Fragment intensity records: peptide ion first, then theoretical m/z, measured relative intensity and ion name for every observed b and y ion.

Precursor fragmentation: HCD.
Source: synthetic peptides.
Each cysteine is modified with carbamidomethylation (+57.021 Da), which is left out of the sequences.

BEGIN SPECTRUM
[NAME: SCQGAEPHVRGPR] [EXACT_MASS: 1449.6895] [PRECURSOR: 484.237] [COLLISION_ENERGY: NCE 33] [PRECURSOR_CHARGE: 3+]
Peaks
175.119 , 3 y1
248.070 , 19 b2
272.172 , 1 y2
329.193 , 4 y3
361.214 , 2 y6(2+)
376.129 , 2 b3
409.741 , 49 y7(2+)
433.150 , 1 b4
474.262 , 6 y8(2+)
509.781 , 11 y9(2+)
538.291 , 100 y10(2+)
602.321 , 92 y11(2+)
682.336 , 3 y12(2+)
818.474 , 3 y7
END SPECTRUM

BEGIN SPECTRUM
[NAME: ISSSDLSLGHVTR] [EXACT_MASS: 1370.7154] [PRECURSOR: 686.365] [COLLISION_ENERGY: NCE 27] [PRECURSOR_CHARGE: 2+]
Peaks
175.119 , 12 y1
201.123 , 29 b2
276.167 , 22 y2
288.155 , 3 b3
375.235 , 17 y3
385.219 , 3 y7(2+)
441.761 , 11 y8(2+)
490.214 , 33 b5
499.275 , 9 y9(2+)
512.294 , 21 y4
542.791 , 20 y10(2+)
569.315 , 78 y5
586.307 , 88 y11(2+)
603.298 , 10 b6
629.823 , 96 y12(2+)
682.399 , 47 y6
690.330 , 6 b7
769.432 , 100 y7
803.415 , 4 b8
860.436 , 3 b9
882.516 , 40 y8
997.543 , 39 y9
1084.575 , 25 y10
1096.563 , 10 b11
1171.607 , 44 y11
1197.611 , 4 b12
1258.639 , 30 y12
END SPECTRUM

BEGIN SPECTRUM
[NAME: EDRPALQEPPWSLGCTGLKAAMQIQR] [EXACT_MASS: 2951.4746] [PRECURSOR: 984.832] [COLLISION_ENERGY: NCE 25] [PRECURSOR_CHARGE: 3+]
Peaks
175.119 , 13 y1
401.178 , 22 b3
416.262 , 9 y3
473.269 , 11 y8(2+)
558.321 , 12 y10(2+)
567.283 , 9 b10(2+)
608.845 , 11 y11(2+)
717.371 , 20 y13(2+)
746.398 , 17 y6
773.913 , 16 y14(2+)
817.429 , 66 y15(2+)
817.435 , 66 y7
939.453 , 95 b8
945.530 , 39 y8
1004.483 , 15 b18(2+)
1007.522 , 100 y18(2+)
1104.049 , 21 b20(2+)
1276.659 , 20 y23(2+)
1433.735 , 19 y13
END SPECTRUM

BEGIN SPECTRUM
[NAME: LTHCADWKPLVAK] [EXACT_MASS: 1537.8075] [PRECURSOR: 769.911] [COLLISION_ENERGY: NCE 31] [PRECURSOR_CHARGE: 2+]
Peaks
147.113 , 15 y1
215.139 , 5 b2
218.150 , 36 y2
317.218 , 19 y3
352.198 , 36 b3
430.302 , 4 y4
506.737 , 1 b8(2+)
512.229 , 14 b4
527.355 , 74 y5
555.263 , 8 b9(2+)
583.266 , 9 b5
594.316 , 13 y10(2+)
611.805 , 4 b10(2+)
655.450 , 14 y6
662.845 , 100 y11(2+)
696.858 , 5 b12(2+)
698.293 , 32 b6
713.369 , 24 y12(2+)
841.529 , 28 y7
884.372 , 22 b7
956.556 , 15 y8
1012.467 , 14 b8
1027.594 , 29 y9
1109.520 , 3 b9
1187.624 , 44 y10
1222.604 , 5 b10
1321.672 , 8 b11
1324.683 , 7 y11
1392.709 , 3 b12
END SPECTRUM

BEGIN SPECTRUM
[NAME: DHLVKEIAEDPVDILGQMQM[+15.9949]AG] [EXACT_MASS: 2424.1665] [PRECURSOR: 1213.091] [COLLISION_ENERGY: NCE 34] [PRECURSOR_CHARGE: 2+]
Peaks
253.093 , 61 b2
294.112 , 43 y3
366.177 , 100 b3
422.170 , 16 y4
465.246 , 62 b4
553.211 , 21 y5
722.383 , 53 b6
731.365 , 52 b13(2+)
738.291 , 14 y7
787.907 , 26 b14(2+)
835.467 , 34 b7
844.449 , 6 b15(2+)
851.375 , 7 y8
872.959 , 8 b16(2+)
906.504 , 27 b8
1035.547 , 29 b9
1150.574 , 58 b10
1346.695 , 7 b12
END SPECTRUM

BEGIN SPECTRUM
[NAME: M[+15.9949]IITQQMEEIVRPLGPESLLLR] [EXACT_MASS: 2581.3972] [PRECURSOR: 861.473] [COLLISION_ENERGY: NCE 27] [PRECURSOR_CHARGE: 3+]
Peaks
175.119 , 9 y1
261.127 , 97 b2
374.211 , 100 b3
475.258 , 15 b4
731.959 , 14 y13(2+)
796.480 , 13 y14(2+)
861.001 , 21 y15(2+)
926.522 , 30 y16(2+)
990.551 , 25 y17(2+)
1054.580 , 37 y18(2+)
1105.104 , 95 y19(2+)
END SPECTRUM

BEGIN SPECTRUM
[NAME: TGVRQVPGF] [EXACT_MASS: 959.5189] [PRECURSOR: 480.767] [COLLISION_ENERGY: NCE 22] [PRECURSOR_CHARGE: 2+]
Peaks
159.076 , 1 b2
166.086 , 7 y1
223.108 , 1 y2
258.145 , 1 b3
271.656 , 1 b5(2+)
320.160 , 88 y3
321.190 , 2 b6(2+)
369.716 , 12 b7(2+)
398.227 , 7 b8(2+)
401.732 , 1 y7(2+)
414.246 , 1 b4
419.229 , 2 y4
430.243 , 1 y8(2+)
542.305 , 3 b5
641.373 , 100 b6
703.389 , 3 y6
795.447 , 10 b8
802.457 , 1 y7
859.478 , 1 y8
END SPECTRUM

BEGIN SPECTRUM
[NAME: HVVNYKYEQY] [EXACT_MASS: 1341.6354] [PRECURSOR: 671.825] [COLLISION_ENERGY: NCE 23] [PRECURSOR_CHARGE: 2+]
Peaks
182.081 , 4 y1
237.135 , 85 b2
310.140 , 13 y2
336.203 , 16 b3
439.182 , 4 y3
450.246 , 5 b4
452.737 , 1 b7(2+)
517.259 , 6 b8(2+)
581.288 , 41 b9(2+)
602.246 , 6 y4
613.309 , 12 b5
730.341 , 6 y5
741.404 , 10 b6
893.404 , 7 y6
904.468 , 8 b7
1007.447 , 21 y7
1033.510 , 20 b8
1106.515 , 100 y8
1161.569 , 2 b9
1205.584 , 16 y9
END SPECTRUM

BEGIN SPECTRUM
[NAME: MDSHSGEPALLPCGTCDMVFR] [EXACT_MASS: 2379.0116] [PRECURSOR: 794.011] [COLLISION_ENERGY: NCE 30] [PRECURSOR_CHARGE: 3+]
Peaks
175.119 , 9 y1
322.187 , 8 y2
421.161 , 6 b8(2+)
421.256 , 4 y3
456.679 , 6 b9(2+)
471.166 , 2 b4
513.221 , 12 b10(2+)
552.296 , 12 y4
558.198 , 6 b5
569.763 , 2 b11(2+)
573.230 , 10 y9(2+)
615.219 , 2 b6
621.757 , 89 y10(2+)
667.323 , 5 y5
678.299 , 7 y11(2+)
744.262 , 37 b7
827.354 , 9 y6
912.352 , 41 b9
928.402 , 5 y7
985.423 , 35 y8
1025.436 , 55 b10
1138.520 , 25 b11
1145.454 , 20 y9
1242.506 , 100 y10
END SPECTRUM

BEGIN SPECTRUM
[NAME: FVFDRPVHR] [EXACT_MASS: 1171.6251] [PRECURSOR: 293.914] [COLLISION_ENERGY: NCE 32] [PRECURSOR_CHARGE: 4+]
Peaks
175.119 , 100 y1
312.178 , 18 y2
332.704 , 25 y5(2+)
390.217 , 25 y6(2+)
411.246 , 11 y3
463.751 , 26 y7(2+)
508.299 , 50 y4
762.393 , 6 b6
END SPECTRUM

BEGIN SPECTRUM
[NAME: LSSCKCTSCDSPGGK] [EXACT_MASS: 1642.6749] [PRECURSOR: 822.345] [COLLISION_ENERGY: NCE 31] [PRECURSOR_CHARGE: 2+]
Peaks
147.113 , 5 y1
201.123 , 10 b2
204.134 , 15 y2
261.156 , 15 y3
358.208 , 100 y4
445.241 , 69 y5
448.186 , 10 b4
560.267 , 9 y6
576.281 , 10 b5
598.755 , 20 y11(2+)
678.771 , 30 y12(2+)
720.298 , 19 y7
722.287 , 71 y13(2+)
736.312 , 15 b6
765.803 , 59 y14(2+)
807.330 , 34 y8
837.359 , 10 b7
908.378 , 41 y9
924.391 , 6 b8
1068.408 , 84 y10
1084.422 , 4 b9
1196.503 , 27 y11
1199.449 , 28 b10
1286.481 , 24 b11
1356.534 , 5 y12
1440.555 , 3 b13
1443.566 , 8 y13
1497.577 , 5 b14
END SPECTRUM

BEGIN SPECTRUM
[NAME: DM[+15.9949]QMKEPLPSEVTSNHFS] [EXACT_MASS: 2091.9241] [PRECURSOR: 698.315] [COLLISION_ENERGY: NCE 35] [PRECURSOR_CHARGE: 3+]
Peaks
106.050 , 40 y1
253.118 , 21 y2
263.070 , 53 b2
296.130 , 63 y5(2+)
390.177 , 42 y3
391.128 , 73 b3
438.683 , 64 b7(2+)
495.225 , 10 b8(2+)
504.220 , 19 y4
504.225 , 19 y9(2+)
522.169 , 43 b4
543.752 , 18 b9(2+)
552.751 , 57 y10(2+)
587.268 , 25 b10(2+)
591.252 , 35 y5
692.300 , 88 y6
779.306 , 100 b6
791.368 , 42 y7
876.359 , 22 b7
920.411 , 15 y8
989.443 , 62 b8
989.456 , 62 y17(2+)
1007.443 , 38 y9
1104.496 , 45 y10
END SPECTRUM

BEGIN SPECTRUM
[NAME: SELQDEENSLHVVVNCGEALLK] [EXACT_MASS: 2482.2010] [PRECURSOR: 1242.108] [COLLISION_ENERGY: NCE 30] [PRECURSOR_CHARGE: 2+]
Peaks
147.113 , 26 y1
217.082 , 38 b2
260.197 , 55 y2
330.166 , 24 b3
373.281 , 30 y3
444.318 , 59 y4
458.225 , 16 b4
573.251 , 26 b5
573.361 , 11 y5
630.382 , 29 y6
702.294 , 18 b6
790.413 , 29 y7
831.337 , 16 b7
904.456 , 74 y8
955.986 , 35 y17(2+)
1003.524 , 65 y9
1013.499 , 20 y18(2+)
1032.412 , 18 b9
1055.971 , 17 b19(2+)
1077.528 , 21 y19(2+)
1102.593 , 100 y10
1134.070 , 33 y20(2+)
1201.661 , 54 y11
1282.555 , 73 b11
1338.720 , 80 y12
1381.623 , 77 b12
1451.804 , 28 y13
1480.691 , 59 b13
1538.836 , 18 y14
1579.760 , 38 b14
1652.879 , 15 y15
1693.803 , 13 b15
END SPECTRUM